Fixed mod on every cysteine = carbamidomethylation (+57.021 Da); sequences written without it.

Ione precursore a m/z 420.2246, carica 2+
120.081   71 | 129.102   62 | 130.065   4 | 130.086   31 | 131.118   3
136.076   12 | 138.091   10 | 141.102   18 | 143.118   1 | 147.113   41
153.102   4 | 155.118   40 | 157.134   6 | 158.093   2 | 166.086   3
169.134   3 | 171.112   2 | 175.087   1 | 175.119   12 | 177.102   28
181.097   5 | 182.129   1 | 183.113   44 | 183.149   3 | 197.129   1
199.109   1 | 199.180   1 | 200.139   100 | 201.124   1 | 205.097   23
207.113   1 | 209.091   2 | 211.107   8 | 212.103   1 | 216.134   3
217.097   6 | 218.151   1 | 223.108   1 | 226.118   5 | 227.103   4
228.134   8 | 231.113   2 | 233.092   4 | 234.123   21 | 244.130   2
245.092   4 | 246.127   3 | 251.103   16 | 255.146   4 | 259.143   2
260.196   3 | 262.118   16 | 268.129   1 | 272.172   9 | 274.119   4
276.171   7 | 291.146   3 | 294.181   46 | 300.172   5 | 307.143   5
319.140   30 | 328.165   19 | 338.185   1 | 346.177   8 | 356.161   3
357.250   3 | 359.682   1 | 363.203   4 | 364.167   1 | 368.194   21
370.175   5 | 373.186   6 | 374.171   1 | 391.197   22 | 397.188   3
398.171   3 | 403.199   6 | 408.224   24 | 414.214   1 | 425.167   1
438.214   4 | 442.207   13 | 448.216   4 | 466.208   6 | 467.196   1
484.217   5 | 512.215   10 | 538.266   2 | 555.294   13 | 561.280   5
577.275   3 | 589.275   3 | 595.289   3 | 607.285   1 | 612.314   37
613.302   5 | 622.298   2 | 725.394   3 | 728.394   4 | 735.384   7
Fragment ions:
120.081	Imm-F
129.102	y1-H2O
130.086	y1-NH3
143.118	int(LG-CO)
147.113	y1
171.112	int(LG)
177.102	int(GF-CO)
200.139	a2
205.097	int(GF)
211.107	b2-NH3
228.134	b2
234.123	int(FN-CO)
262.118	int(FN)
268.129	b3-NH3
276.171	y2-H2O
294.181	y2
319.140	int(GFN)
363.203	y6^2+
391.197	y3-NH3
408.224	y3
414.214	b4-H2O
466.208	int(GFNF)
538.266	y4-NH3
555.294	y4
595.289	y5-NH3
612.314	y5
725.394	y6
Sequence: NLGFNFK (firm, 99%)
Modified residues: none
Calculated mass: 838.4337 Da
Share of listed intensity explained: 59%
Bonds covered: 6 of 6
Organism: Treponema denticola
Order not shown by the fragments: none

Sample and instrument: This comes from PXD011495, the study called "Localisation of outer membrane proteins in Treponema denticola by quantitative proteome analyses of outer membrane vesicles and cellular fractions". Sample source (organism): Treponema denticola ATCC 35405. Sample conditions: strain: ATCC 35405. Enzyme used for proteolysis: trypsin. MS used: Q Exactive.